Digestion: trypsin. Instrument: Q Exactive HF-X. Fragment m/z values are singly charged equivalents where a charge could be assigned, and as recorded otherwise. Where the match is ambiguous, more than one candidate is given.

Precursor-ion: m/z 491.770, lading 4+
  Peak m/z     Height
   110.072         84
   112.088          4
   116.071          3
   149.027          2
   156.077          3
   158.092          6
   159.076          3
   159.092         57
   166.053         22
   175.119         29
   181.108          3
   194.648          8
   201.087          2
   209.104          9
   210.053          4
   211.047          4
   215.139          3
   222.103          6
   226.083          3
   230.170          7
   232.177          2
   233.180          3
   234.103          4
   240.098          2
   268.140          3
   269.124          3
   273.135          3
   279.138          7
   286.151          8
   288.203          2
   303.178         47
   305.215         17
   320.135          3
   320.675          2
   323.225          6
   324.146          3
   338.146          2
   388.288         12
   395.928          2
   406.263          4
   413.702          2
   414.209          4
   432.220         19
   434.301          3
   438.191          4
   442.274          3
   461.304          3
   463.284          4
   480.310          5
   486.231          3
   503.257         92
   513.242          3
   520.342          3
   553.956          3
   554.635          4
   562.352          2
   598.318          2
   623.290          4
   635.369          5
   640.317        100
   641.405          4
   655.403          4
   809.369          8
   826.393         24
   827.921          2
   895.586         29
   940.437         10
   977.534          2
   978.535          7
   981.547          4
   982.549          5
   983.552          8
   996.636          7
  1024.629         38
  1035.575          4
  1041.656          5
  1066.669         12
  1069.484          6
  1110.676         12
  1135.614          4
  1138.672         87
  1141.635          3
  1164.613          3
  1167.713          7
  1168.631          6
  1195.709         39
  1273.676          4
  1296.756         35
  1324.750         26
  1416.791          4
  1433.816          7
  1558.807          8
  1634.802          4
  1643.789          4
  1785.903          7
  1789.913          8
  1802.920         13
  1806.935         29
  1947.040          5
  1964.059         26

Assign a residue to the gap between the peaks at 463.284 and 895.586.
The peaks are 432.302 apart, matching lysine (K) with a TMTpro tag with residue mass 432.302.

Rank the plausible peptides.
(tmtpro)-TGK(tmtpro)ENWHAEQR (confidence 0.99)

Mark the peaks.
110.07 Imm-H, 112.09 Imm-R-NH3, 158.09 y1-NH3, 159.09 Imm-W, 175.12 y1, 181.11 internal HA-CO, 201.09 internal AE, 209.10 internal HA, 286.15 y2-NH3, 303.18 y2, 305.22 intact tag, 320.14 internal HAE-H2O, 324.15 internal WH, 338.15 internal HAE, 406.26 b1, 413.70 y6(2+), 414.21 y3-H2O, 432.22 y3, 438.19 internal NWH, 463.28 b2, 486.23 y4-NH3, 503.26 y4, 554.64 b9(3+), 562.35 internal K(tmtpro)E, 623.29 y5-NH3, 640.32 y5, 809.37 y6-NH3, 826.39 y6, 895.59 b3, 940.44 y7, 996.64 a4, 1024.63 b4, 1069.48 y8, 1110.68 a5, 1138.67 b5, 1296.76 a6, 1324.75 b6, 1558.81 y10, 1964.06 precursor

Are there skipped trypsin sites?
1, on the C-terminal side of K3.

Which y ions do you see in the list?
y1, y2, y3, y4, y5, y6, y7, y8 and y10.

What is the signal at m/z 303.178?
Assignment for m/z 303.178: y2, i.e. the last 2 residues (QR), charge 1+.

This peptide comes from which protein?
Laminin subunit gamma-1 (LAMC1, A0A9F2N4C2), residues 507 to 517.